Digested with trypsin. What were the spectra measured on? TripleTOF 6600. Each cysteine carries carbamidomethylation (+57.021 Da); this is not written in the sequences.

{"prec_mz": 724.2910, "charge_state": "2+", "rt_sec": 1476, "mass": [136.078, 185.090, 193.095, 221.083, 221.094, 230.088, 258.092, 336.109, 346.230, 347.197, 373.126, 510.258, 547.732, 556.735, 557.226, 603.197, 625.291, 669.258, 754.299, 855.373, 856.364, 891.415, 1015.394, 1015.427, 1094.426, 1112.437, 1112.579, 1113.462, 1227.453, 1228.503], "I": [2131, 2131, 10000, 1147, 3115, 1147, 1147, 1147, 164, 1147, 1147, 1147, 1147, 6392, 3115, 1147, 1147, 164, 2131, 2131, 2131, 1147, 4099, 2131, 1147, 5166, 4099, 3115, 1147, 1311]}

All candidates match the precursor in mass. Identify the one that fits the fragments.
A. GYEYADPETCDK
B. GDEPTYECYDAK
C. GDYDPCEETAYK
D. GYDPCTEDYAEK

The answer is D.

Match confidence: 0.99
Fragment matches:
mz,ion
193.095,a2
556.735,y9^2
1112.437,y9
1015.394,y8
221.094,b2
136.078,Y immonium
754.299,y6
855.373,y7
856.364,y7 iso1
258.092,internal PC
336.109,b3
347.197,y3
510.258,y4
547.732,y9-18^2
625.291,y5
1094.426,y9-18
1227.453,y10